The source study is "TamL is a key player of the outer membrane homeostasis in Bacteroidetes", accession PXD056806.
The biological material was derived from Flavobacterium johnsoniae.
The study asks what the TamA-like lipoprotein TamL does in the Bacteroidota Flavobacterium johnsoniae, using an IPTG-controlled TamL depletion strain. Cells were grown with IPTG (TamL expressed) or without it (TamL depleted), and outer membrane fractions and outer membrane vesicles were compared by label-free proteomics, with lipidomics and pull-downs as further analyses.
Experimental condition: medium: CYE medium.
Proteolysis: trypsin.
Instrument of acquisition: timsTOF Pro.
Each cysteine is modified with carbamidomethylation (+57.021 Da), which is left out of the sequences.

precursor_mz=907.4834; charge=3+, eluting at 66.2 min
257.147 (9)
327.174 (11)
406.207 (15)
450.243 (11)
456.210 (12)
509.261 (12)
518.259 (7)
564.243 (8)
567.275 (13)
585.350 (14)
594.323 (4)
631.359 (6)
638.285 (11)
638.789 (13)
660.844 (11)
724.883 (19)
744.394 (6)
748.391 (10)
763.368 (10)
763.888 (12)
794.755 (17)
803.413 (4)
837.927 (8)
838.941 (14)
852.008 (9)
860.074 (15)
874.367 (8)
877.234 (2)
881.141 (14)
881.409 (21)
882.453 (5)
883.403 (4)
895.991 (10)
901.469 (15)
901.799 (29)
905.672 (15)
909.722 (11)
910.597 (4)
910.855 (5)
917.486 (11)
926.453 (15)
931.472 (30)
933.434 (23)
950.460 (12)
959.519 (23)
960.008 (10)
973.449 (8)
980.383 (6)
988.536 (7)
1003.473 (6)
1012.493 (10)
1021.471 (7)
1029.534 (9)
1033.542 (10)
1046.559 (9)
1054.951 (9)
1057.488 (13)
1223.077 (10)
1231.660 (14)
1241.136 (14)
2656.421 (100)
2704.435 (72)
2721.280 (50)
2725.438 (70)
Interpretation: QITSYSIDKDGKLNLIQGDIPVM(ox)R
Reliability: 0.60
Precursor neutral mass: 2719.428 Da
Ion assignments:
257.147 (9) "n/a"
327.174 (11) "n/a"
406.207 (15) "n/a"
450.243 (11) "n/a"
456.210 (12) "n/a"
509.261 (12) "n/a"
518.259 (7) "n/a"
564.243 (8) "n/a"
567.275 (13) "b10-18^2"
585.350 (14) "n/a"
594.323 (4) "n/a"
631.359 (6) "y5"
638.285 (11) "n/a"
638.789 (13) "n/a"
660.844 (11) "n/a"
724.883 (19) "n/a"
744.394 (6) "n/a"
748.391 (10) "n/a"
763.368 (10) "n/a"
763.888 (12) "n/a"
794.755 (17) "n/a"
803.413 (4) "y7"
837.927 (8) "n/a"
838.941 (14) "b15^2"
852.008 (9) "n/a"
860.074 (15) "n/a"
874.367 (8) "n/a"
877.234 (2) "n/a"
881.141 (14) "n/a"
881.409 (21) "n/a"
882.453 (5) "n/a"
883.403 (4) "n/a"
895.991 (10) "n/a"
901.469 (15) "precursor-18^3"
901.799 (29) "precursor-17^3"
905.672 (15) "n/a"
909.722 (11) "n/a"
910.597 (4) "n/a"
910.855 (5) "n/a"
917.486 (11) "n/a"
926.453 (15) "n/a"
931.472 (30) "y8"
933.434 (23) "n/a"
950.460 (12) "n/a"
959.519 (23) "b17^2"
960.008 (10) "n/a"
973.449 (8) "n/a"
980.383 (6) "n/a"
988.536 (7) "n/a"
1003.473 (6) "n/a"
1012.493 (10) "n/a"
1021.471 (7) "n/a"
1029.534 (9) "n/a"
1033.542 (10) "n/a"
1046.559 (9) "n/a"
1054.951 (9) "n/a"
1057.488 (13) "n/a"
1223.077 (10) "n/a"
1231.660 (14) "n/a"
1241.136 (14) "n/a"
2656.421 (100) "n/a"
2704.435 (72) "n/a"
2721.280 (50) "n/a"
2725.438 (70) "n/a"